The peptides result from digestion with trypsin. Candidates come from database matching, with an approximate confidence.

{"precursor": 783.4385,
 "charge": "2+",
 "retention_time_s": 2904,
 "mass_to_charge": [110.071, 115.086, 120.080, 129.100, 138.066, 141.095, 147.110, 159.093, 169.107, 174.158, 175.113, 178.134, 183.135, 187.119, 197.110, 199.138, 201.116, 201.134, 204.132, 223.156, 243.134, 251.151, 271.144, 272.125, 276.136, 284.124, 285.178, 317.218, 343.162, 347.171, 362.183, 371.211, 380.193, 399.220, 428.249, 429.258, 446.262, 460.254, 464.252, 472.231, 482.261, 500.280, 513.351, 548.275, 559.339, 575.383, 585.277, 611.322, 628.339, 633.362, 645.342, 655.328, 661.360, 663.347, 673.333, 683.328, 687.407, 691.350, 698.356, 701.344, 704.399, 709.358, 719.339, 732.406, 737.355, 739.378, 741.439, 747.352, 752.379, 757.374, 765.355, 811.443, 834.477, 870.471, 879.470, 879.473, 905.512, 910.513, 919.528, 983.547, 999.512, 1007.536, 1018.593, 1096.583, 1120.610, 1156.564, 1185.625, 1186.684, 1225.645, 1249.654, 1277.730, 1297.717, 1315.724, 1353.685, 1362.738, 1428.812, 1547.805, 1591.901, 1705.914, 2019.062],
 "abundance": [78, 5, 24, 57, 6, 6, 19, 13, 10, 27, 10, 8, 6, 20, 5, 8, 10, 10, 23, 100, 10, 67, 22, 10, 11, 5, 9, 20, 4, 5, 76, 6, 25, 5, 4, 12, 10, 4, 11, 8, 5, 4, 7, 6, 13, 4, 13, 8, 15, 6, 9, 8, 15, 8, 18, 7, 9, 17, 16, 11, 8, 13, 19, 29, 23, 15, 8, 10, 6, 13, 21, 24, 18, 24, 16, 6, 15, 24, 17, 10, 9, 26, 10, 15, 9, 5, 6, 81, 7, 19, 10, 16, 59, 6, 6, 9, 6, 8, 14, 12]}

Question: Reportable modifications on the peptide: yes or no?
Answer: Modifications to report: none.

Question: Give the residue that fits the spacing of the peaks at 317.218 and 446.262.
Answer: The spacing of 129.044 matches glutamate (E), whose residue mass is 129.043.

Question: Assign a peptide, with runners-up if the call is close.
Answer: HIEPALAFQLELGK (99%)

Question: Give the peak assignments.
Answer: immonium H (110.071), immonium F (120.080), y1 (147.110), y2 (204.132), a2 (223.156), int IE (243.134), b2 (251.151), int FQ (276.136), y3 (317.218), int AFQ (347.171), b3-18 (362.183), b3 (380.193), y4-18 (428.249), y4 (446.262), int LAFQ (460.254), b5 (548.275), y5 (559.339), b6 (661.360), y6 (687.407), b7 (732.406), y7 (834.477), b8 (879.473), y8 (905.512), b9 (1007.536), y9 (1018.593), b10 (1120.610), y11 (1186.684), b11 (1249.654), y12-18 (1297.717), y12 (1315.724), b12 (1362.738), y13 (1428.812)

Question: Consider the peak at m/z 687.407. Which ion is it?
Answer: The annotation at m/z 687.407 is y6, which stands for the last 6 residues (QLELGK), charge 1+.

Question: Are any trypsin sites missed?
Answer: It has none.

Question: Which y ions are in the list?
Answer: y1, y2, y3, y4, y5, y6, y7, y8, y9, y11, y12 and y13.

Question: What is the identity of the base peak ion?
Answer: m/z 223.156 is due to a2, that is, the first 2 residues (HI), charge 1+, minus CO.